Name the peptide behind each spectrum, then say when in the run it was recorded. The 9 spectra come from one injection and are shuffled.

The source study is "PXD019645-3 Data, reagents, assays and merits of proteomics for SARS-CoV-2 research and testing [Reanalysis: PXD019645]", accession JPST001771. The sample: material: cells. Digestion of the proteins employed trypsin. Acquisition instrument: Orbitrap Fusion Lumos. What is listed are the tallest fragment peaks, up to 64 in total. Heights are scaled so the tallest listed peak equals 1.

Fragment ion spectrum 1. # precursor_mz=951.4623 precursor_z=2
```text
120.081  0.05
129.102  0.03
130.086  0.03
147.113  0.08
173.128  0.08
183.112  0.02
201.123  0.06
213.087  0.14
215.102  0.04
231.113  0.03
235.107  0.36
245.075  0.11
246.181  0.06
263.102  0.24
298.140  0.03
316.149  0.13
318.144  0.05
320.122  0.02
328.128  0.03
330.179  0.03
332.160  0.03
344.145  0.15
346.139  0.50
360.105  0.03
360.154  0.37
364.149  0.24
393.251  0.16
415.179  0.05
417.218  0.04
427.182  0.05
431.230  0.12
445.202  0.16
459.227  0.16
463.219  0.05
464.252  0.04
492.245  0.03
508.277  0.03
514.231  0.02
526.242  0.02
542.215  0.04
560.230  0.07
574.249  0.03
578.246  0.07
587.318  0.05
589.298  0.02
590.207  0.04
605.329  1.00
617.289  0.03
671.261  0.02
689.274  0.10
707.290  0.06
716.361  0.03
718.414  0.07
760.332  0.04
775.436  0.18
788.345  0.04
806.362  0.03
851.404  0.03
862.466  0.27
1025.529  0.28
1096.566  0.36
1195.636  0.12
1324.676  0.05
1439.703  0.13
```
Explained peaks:
147.113  y1
246.181  y2
393.251  y3
508.277  y4
605.329  y5
718.414  y6
775.436  y7
862.466  y8
1025.529  y9
1096.566  y10
1195.636  y11
1324.676  y12
1439.703  y13
263.102  b2
364.149  b3
463.219  b4
578.246  b5
707.290  b6
806.362  b7
129.102  y1-H2O
130.086  y1-NH3
587.318  y5-H2O
346.139  b3-H2O
560.230  b5-H2O
689.274  b6-H2O
788.345  b7-H2O
235.107  a2
173.128  internal TV-CO
183.112  internal TV-H2O
201.123  internal TV
213.087  internal PD
215.102  internal VD
245.075  internal DE
298.140  internal TVD-H2O
316.149  internal TVD
344.145  internal VDE
360.154  internal PDF
415.179  internal DEVA
459.227  internal PDFV
120.081  immonium F
Putative IDs:
#1 DFTVDEVAYSGLPDFVK | 99%
Retention time: 16.4 min

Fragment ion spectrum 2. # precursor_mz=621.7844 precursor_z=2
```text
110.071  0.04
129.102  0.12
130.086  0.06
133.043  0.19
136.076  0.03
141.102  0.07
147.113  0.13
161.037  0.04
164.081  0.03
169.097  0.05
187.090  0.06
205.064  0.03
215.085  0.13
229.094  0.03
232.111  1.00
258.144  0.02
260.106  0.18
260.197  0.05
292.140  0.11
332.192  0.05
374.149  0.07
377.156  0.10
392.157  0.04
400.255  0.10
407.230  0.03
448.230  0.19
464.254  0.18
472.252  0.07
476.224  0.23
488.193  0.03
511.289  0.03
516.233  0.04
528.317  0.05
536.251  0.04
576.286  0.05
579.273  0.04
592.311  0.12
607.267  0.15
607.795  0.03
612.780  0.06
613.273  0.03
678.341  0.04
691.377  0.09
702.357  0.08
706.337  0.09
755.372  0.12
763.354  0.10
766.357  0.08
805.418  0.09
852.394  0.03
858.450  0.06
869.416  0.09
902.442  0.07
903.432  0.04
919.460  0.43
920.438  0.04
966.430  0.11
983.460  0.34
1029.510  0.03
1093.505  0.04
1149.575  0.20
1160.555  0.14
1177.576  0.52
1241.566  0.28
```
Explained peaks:
147.113  y1
260.197  y2
407.230  y3
464.254  y4
592.311  y5
755.372  y6
869.416  y7
983.460  y8
260.106  b2
374.149  b3
488.193  b4
129.102  y1-H2O
130.086  y1-NH3
400.255  y4-CH4SO
528.317  y5-CH4SO
691.377  y6-CH4SO
805.418  y7-CH4SO
852.394  y7-NH3
919.460  y8-CH4SO
966.430  y8-NH3
133.043  a1
232.111  a2
612.780  prec-H2O++
613.273  prec-NH3++
392.157  internal NNY
136.076  immonium Y
Putative IDs:
#1 C(cam)VNNYQGM(ox)LK | 99%
Retention time: 4.9 min

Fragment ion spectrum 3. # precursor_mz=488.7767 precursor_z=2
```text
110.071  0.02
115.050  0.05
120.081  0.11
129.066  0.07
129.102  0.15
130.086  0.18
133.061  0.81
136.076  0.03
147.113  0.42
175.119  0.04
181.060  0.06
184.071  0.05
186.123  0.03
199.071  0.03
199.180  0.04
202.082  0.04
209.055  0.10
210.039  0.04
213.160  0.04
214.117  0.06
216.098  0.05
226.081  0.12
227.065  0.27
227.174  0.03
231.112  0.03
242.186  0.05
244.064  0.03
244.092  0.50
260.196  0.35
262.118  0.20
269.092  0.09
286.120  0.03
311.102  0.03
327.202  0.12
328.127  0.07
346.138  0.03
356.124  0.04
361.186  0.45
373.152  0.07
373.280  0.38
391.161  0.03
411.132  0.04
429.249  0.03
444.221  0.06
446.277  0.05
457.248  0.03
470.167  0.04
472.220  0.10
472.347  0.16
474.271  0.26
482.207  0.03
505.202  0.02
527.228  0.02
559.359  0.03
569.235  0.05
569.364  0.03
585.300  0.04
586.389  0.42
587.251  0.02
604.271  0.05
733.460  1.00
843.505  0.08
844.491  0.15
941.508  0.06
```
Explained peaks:
147.113  y1
260.196  y2
373.280  y3
472.347  y4
586.389  y5
733.460  y6
244.092  b2
391.161  b3
505.202  b4
604.271  b5
129.102  y1-H2O
130.086  y1-NH3
242.186  y2-H2O
569.364  y5-NH3
844.491  y7-NH3
226.081  b2-H2O
227.065  b2-NH3
373.152  b3-H2O
216.098  a2
186.123  internal NV-CO
199.180  internal LI-CO
213.160  internal VL
214.117  internal NV
227.174  internal LI
262.118  internal FN
327.202  internal NVL
361.186  internal FNV
474.271  internal FNVL
120.081  immonium F
Putative IDs:
#1 DQFNVLIK | 99%
Retention time: 11.1 min

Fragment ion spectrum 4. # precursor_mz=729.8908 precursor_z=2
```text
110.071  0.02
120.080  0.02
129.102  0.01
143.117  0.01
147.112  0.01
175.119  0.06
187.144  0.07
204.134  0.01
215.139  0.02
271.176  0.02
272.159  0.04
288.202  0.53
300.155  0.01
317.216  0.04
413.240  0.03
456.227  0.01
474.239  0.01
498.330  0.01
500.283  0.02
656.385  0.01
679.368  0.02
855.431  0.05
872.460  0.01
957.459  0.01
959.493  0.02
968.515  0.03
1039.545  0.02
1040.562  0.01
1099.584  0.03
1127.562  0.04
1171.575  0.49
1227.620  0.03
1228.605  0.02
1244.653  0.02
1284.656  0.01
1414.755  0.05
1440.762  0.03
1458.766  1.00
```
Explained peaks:
175.119  y1
288.202  y2
500.283  y4
656.385  y5
872.460  y7
1244.653  y11
679.368  y12++
215.139  b2
272.159  b3
474.239  b5
959.493  b9
1171.575  b11
1284.656  b12
271.176  y2-NH3
855.431  y7-NH3
968.515  y8-NH3
1039.545  y9-NH3
1227.620  y11-NH3
456.227  b5-H2O
187.144  a2
1458.766  prec
Putative IDs:
#1 TLGMAISERPDLR | 99%
Retention time: 8.7 min

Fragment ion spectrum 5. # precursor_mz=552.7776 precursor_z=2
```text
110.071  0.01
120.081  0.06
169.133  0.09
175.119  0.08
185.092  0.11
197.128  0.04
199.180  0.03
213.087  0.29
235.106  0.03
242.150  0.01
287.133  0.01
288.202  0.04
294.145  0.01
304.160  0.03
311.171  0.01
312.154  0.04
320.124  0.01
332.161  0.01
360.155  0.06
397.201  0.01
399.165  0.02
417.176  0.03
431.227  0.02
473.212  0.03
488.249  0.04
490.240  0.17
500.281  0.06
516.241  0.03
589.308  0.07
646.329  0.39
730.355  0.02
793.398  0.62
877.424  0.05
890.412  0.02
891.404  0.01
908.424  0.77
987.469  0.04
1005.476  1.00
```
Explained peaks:
175.119  y1
304.160  y2
490.240  y3
589.308  y4
646.329  y5
793.398  y6
397.201  y6++
908.424  y7
1005.476  y8
197.128  b2
312.154  b3
516.241  b5
287.133  y2-NH3
473.212  y3-NH3
890.412  y7-H2O
891.404  y7-NH3
987.469  y8-H2O
294.145  b3-H2O
169.133  a2
488.249  a5
185.092  internal PD-CO
213.087  internal PD
320.124  internal DFG
360.155  internal PDF
417.176  internal PDFG
120.081  immonium F
Putative IDs:
#1 VPDFGVWER | 99%
Retention time: 11.5 min

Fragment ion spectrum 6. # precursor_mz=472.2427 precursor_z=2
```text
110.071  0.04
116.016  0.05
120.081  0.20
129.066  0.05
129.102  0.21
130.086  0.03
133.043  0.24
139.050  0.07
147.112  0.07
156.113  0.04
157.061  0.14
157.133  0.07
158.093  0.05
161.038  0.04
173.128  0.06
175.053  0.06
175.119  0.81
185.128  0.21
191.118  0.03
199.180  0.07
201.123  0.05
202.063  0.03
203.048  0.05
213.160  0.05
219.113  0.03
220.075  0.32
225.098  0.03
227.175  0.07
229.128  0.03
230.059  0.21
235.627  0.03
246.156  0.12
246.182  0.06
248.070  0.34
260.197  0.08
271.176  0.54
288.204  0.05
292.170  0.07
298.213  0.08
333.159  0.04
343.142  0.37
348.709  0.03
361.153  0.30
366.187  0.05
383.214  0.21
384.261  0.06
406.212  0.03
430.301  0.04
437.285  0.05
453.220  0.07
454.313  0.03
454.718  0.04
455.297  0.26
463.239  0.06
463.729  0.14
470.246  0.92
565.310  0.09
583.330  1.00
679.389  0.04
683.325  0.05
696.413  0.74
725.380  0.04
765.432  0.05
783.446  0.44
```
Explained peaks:
175.119  y1
246.156  y2
383.214  y3
470.246  y4
235.627  y4++
583.330  y5
292.170  y5++
696.413  y6
348.709  y6++
783.446  y7
248.070  b2
361.153  b3
158.093  y1-NH3
229.128  y2-NH3
366.187  y3-NH3
453.220  y4-NH3
679.389  y6-NH3
765.432  y7-H2O
230.059  b2-H2O
343.142  b3-H2O
133.043  a1
220.075  a2
333.159  a3
463.239  prec-H2O++
463.729  prec-NH3++
173.128  internal SL-CO
199.180  internal LL-CO
201.123  internal SL
225.098  internal SH
227.175  internal LL
110.071  immonium H
Putative IDs:
#1 C(cam)SLLSHAR | 99%
Retention time: 3.6 min

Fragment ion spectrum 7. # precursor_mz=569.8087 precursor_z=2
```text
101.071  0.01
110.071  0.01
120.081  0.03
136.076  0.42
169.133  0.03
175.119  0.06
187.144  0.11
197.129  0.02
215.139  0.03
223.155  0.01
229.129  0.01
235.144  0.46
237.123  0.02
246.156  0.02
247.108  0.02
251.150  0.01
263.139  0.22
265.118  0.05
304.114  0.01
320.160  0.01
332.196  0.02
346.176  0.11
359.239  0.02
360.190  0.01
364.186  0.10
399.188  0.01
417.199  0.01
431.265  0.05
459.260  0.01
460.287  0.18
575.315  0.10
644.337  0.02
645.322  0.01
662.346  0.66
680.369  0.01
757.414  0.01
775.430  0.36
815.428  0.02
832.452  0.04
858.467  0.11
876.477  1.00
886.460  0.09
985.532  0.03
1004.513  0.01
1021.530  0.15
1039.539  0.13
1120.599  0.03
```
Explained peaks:
175.119  y1
246.156  y2
359.239  y3
460.287  y4
575.315  y5
662.346  y6
775.430  y7
876.477  y8
1039.539  y9
263.139  b2
364.186  b3
229.129  y2-NH3
644.337  y6-H2O
645.322  y6-NH3
757.414  y7-H2O
858.467  y8-H2O
1021.530  y9-H2O
346.176  b3-H2O
459.260  b4-H2O
235.144  a2
187.144  internal TI-CO
197.129  internal TI-H2O
215.139  internal TI
237.123  internal YT-CO
247.108  internal YT-H2O
265.118  internal YT
304.114  internal SDT
417.199  internal TISD
136.076  immonium Y
Putative IDs:
#1 VYTISDTIAR | 99%
Retention time: 8.8 min

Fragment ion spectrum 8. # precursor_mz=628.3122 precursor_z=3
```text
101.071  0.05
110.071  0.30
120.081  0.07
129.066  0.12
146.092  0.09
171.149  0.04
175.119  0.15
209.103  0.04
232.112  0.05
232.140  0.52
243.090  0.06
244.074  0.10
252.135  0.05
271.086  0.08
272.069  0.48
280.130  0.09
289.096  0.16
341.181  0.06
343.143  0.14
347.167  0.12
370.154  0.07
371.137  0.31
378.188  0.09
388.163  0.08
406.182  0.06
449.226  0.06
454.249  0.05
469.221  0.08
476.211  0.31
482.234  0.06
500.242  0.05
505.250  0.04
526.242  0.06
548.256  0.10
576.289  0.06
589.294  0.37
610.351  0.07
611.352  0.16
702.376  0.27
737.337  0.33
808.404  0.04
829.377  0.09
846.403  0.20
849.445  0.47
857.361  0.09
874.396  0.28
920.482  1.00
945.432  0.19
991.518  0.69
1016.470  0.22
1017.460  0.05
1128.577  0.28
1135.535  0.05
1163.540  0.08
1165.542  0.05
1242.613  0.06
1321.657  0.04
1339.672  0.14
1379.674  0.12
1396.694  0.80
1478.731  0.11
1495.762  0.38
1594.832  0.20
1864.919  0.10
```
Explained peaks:
175.119  y1
232.140  y2
347.167  y3
476.211  y4
589.294  y5
702.376  y6
849.445  y7
920.482  y8
991.518  y9
1128.577  y10
1242.613  y11
1339.672  y12
1396.694  y13
1495.762  y14
1594.832  y15
289.096  b2
388.163  b3
1321.657  y12-H2O
1379.674  y13-NH3
1478.731  y14-NH3
271.086  b2-H2O
272.069  b2-NH3
370.154  b3-H2O
371.137  b3-NH3
469.221  b4-H2O
526.242  b5-H2O
737.337  b7-H2O
874.396  b8-H2O
945.432  b9-H2O
1016.470  b10-H2O
1017.460  b10-NH3
1163.540  b11-H2O
101.071  a1
209.103  internal HA
406.182  internal GPNH
110.071  immonium H
120.081  immonium F
Putative IDs:
#1 QC(cam)VVGPNHAAFLLEDGR | 99%
Retention time: 9.7 min

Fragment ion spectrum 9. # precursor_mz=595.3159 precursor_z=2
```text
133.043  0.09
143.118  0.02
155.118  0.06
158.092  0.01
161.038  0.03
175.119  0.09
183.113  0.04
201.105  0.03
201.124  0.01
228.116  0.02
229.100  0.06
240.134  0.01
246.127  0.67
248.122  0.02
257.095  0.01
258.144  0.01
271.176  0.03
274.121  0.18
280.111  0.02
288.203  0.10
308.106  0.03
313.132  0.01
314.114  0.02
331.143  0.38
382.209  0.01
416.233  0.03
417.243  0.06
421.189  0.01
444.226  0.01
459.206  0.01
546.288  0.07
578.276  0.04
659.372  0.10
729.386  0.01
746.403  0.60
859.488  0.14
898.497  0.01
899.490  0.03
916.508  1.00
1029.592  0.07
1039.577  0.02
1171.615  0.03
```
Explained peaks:
175.119  y1
288.203  y2
417.243  y3
546.288  y4
659.372  y5
746.403  y6
859.488  y7
916.508  y8
1029.592  y9
274.121  b2
331.143  b3
444.226  b4
158.092  y1-NH3
271.176  y2-NH3
898.497  y8-H2O
899.490  y8-NH3
313.132  b3-H2O
133.043  a1
246.127  a2
416.233  a4
183.113  internal IS-H2O
201.124  internal IS
240.134  internal GIS-H2O
258.144  internal GIS
459.206  internal SLEE
Putative IDs:
#1 C(cam)LGISLEELR | 99%
Retention time: 12.2 min